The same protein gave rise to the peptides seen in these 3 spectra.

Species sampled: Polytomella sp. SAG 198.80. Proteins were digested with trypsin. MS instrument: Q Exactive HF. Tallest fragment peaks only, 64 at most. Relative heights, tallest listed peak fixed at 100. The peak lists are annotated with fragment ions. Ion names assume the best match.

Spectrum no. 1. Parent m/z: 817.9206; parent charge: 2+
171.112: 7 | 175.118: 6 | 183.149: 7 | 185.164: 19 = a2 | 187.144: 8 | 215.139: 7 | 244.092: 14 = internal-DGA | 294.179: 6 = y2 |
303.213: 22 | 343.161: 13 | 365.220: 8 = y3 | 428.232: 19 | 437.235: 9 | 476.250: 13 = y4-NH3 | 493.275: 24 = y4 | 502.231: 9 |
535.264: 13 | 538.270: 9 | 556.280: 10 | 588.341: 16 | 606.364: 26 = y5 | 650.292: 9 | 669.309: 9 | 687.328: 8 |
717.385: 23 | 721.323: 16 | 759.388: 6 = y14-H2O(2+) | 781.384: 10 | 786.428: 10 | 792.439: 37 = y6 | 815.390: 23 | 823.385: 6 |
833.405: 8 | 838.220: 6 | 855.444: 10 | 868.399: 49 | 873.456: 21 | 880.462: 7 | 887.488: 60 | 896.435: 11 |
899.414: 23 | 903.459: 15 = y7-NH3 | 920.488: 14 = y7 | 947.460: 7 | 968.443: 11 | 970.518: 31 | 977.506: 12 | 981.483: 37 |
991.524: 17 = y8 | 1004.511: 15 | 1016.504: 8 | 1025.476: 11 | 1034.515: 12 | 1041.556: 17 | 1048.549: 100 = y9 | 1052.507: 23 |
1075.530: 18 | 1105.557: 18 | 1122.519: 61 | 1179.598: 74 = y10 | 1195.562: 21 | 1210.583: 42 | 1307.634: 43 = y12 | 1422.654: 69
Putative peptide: VIDGAMGAQWLQAFK [99%]

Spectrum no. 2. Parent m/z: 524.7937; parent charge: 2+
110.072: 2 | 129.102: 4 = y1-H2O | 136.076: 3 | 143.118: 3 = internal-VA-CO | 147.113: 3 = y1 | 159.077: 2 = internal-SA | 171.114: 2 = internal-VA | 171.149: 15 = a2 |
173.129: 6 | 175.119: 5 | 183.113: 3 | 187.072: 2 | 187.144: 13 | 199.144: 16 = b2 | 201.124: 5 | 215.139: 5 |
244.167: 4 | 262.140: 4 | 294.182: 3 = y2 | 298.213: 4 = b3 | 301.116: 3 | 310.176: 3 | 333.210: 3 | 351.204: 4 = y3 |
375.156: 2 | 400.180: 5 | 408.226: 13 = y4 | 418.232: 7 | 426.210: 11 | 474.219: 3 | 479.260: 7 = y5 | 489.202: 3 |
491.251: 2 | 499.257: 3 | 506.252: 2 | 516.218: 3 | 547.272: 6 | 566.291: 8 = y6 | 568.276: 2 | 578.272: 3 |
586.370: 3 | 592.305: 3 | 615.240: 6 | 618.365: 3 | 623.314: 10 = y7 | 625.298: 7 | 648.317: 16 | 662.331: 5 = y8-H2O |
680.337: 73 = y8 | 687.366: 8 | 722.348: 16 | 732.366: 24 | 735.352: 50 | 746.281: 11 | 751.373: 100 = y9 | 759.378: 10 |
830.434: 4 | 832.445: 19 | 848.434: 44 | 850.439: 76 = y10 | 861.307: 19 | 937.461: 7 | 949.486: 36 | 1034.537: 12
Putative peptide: VVVAGGSAGGFK [99%]
Probable co-eluting peptide: VTLSTEGVDK [z=2] - b2 201.124, y2 262.140, y4 418.232, y5 547.272, y6 648.317, y7 735.352, y8 848.434, y9 949.486

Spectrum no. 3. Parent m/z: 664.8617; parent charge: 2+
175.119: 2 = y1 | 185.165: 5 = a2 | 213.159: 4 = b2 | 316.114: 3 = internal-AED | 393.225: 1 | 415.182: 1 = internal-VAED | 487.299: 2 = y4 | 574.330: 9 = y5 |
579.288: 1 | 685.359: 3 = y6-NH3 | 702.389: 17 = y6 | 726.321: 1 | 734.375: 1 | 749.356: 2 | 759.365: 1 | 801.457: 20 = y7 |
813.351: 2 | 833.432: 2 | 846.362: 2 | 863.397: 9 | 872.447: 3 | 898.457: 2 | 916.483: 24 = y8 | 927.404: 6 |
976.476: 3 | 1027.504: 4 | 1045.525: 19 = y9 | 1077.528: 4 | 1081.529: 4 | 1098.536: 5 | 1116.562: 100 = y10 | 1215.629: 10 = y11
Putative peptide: IVAEDVQSAIQR [99%]

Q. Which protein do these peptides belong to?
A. Acetyltransferase component of pyruvate dehydrogenase complex (PPAR00522_LOCUS18700, A0A7S0YMC2, Polytomella parva).

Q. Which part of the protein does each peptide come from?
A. IVAEDVQSAIQR (331-342), VVVAGGSAGGFK (559-570), VIDGAMGAQWLQAFK (585-599).

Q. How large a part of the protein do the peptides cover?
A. 39 of its 610 residues (6%).